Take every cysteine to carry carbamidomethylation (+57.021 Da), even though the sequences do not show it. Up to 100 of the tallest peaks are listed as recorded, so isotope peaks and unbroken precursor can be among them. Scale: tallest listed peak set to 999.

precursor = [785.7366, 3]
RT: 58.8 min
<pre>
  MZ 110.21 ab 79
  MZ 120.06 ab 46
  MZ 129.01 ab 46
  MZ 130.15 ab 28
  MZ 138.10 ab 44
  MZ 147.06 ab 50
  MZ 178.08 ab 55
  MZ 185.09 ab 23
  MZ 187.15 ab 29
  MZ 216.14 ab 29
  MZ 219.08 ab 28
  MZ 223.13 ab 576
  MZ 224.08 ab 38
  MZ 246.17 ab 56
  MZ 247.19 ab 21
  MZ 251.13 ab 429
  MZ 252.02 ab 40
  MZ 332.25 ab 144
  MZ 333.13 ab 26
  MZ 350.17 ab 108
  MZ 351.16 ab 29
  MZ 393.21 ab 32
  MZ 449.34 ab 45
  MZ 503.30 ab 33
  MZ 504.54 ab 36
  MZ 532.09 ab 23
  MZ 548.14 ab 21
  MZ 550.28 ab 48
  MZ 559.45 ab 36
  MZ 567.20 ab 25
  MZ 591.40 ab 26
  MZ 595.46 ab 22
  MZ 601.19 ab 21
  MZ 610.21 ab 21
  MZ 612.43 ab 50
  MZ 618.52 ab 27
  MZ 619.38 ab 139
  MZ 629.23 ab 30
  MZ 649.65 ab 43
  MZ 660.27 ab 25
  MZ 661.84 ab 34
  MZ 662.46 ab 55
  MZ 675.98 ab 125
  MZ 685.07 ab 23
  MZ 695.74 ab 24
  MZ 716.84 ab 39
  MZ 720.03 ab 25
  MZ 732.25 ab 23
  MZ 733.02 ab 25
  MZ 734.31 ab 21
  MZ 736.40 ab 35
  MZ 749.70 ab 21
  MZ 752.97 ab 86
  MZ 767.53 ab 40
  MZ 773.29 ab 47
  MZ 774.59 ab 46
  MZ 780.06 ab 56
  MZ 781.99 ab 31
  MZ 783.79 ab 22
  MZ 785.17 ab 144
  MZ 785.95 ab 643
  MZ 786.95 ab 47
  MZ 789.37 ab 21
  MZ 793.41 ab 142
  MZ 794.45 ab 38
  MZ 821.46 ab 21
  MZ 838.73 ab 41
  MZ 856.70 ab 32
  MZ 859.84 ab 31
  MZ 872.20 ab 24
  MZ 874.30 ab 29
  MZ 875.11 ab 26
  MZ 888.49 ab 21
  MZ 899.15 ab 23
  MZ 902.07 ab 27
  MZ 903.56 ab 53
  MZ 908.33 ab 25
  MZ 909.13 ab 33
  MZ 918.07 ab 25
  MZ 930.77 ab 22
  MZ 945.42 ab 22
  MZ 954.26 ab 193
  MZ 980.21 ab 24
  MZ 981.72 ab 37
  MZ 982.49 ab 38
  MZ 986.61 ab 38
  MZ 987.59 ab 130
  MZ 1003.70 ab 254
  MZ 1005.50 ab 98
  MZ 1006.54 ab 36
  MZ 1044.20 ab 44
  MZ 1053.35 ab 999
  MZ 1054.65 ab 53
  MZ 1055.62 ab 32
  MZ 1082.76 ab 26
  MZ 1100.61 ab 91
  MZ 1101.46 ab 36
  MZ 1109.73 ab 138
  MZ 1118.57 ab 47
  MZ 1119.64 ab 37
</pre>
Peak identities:
y1+ +K 147.06
y2+ +V 246.17
y3+ +F 393.21
y8+ 793.41
y10+ +PD 1005.50
y11+ +L 1118.57
y14++ +RDD 752.97
y18++ 954.26
y19++ +V 1003.70
y20++ +V 1053.35
y21++ +I 1109.73
b2+ +HI 251.13
b3+ +V 350.17
b4+ +V 449.34
b5+ +T 550.28
b12++ 675.98
b3-H2O+ 332.25
a2+ 223.13
b6-H2O+ or b11++ 619.38
y21-H2O++ or y11-H2O+ 1100.61
imm(F) 120.06
b3+ 13C 351.16
y8+ 13C 794.45
y10+ 13C 1006.54
y11+ 13C 1119.64
Candidates, best first: {"HIVVTSVDRDDLPDGGASQFVK": "firm, 99%"}
Mods: none | Calculated monoisotopic mass: 2354.1866 Da | Matched intensity: 55% | Measured neutral mass: 2354.188 Da

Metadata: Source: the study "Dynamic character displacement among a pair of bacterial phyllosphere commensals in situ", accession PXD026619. Species in the dataset: Rhizobium sp. Leaf68 and Sphingomonas sp. Leaf257. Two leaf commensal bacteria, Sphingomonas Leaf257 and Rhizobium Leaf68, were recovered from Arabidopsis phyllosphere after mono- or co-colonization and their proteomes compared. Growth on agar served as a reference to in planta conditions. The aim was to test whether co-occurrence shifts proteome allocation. The digesting enzyme was trypsin. Recorded with HCD fragmentation (instrument: Orbitrap Fusion). Fragments were measured at unit resolution, so match them within 0.5 m/z.